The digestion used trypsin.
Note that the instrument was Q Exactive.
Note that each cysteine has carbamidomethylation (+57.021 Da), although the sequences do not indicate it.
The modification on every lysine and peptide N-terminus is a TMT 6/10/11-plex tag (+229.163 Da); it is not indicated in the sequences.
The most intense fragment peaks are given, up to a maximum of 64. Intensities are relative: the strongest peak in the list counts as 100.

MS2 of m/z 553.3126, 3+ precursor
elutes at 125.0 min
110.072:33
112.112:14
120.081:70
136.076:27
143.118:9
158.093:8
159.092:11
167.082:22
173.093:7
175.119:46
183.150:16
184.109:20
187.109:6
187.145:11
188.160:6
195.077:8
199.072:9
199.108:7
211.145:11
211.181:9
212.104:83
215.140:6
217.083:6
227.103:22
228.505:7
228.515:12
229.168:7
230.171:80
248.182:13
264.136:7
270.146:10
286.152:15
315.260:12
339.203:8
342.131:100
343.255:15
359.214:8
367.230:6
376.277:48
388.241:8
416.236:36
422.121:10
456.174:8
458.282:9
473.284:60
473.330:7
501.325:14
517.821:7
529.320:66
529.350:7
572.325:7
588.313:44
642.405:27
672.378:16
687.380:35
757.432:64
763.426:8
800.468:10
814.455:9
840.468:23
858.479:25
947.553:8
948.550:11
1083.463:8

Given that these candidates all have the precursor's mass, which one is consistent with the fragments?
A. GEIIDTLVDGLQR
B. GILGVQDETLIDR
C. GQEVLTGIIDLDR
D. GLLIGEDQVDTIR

A.

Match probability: 0.99
Matched peaks: y(1) 175.119, y(4) 473.284, y(5) 588.313, y(6) 687.380, y(7) 800.468, b(2) 416.236, b(3) 529.320, b(4) 642.405, b(5) 757.432, b(6) 858.479, y(1)-NH3 158.093, y(2)-NH3 286.152, b(6)-H2O 840.468, a(2) 388.241, a(3) 501.325, whole tag 230.171